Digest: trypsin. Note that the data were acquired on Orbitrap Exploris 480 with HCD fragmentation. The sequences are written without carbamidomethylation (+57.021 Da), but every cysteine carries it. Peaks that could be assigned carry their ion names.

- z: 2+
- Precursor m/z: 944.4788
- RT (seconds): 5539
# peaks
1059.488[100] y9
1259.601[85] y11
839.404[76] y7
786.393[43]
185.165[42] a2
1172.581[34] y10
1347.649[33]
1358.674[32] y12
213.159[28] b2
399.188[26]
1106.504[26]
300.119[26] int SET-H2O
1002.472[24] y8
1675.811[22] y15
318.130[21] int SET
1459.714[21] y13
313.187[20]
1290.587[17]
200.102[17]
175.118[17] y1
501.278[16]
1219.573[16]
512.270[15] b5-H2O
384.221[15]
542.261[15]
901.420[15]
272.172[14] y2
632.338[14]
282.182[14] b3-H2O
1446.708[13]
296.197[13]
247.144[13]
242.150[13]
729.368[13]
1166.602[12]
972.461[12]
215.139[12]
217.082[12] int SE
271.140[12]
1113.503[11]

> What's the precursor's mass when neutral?
Evaluating 2 × (m/z − 1.00728) gives 1886.943 Da.

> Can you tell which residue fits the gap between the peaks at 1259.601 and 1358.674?
The distance between the peaks is 99.073, which fits the residue mass of valine (V), 99.068.

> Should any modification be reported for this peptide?
Modifications to report: none.

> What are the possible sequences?
LVSETVSLGYPYGSYPR
Confidence: almost certain, 99%

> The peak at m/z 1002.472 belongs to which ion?
The ion observed at m/z 1002.472 is y8. It represents the last 8 residues (YPYGSYPR), charge 1+.